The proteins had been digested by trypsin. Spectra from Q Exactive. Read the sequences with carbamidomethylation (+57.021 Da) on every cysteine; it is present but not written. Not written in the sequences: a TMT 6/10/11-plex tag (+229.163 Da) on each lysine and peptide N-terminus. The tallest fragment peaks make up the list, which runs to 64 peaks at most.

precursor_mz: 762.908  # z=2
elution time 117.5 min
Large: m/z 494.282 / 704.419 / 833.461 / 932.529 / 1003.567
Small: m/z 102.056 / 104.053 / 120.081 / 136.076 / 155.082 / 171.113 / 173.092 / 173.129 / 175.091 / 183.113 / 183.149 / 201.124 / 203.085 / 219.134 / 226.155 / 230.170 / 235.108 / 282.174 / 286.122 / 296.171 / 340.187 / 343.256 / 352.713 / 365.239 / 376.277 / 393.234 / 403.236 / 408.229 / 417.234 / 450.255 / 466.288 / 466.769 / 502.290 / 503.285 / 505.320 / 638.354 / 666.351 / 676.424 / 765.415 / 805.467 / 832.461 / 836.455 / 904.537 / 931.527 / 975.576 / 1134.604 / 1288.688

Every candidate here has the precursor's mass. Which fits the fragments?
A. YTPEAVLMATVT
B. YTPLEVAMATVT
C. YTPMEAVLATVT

(B)
Matched b and y ions per candidate: 5 for A, 8 for B and 4 for C.

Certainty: confident, 99%
Marked peaks:
833.46: b5
494.28: b2
704.42: b4
932.53: b6
1003.57: b7
230.17: cleaved tag
104.05: imm M
102.06: y1-H2O
175.09: int AM-CO
805.47: a5
393.23: b1
203.09: int AM
201.12: y2-H2O
340.19: int PLE
136.08: imm Y
466.29: a2
904.54: a6
676.42: a4
155.08: int AT-H2O
1134.60: b8
173.09: int AT
365.24: a1
975.58: a7
171.11: int VA
1288.69: b10-H2O
219.13: y2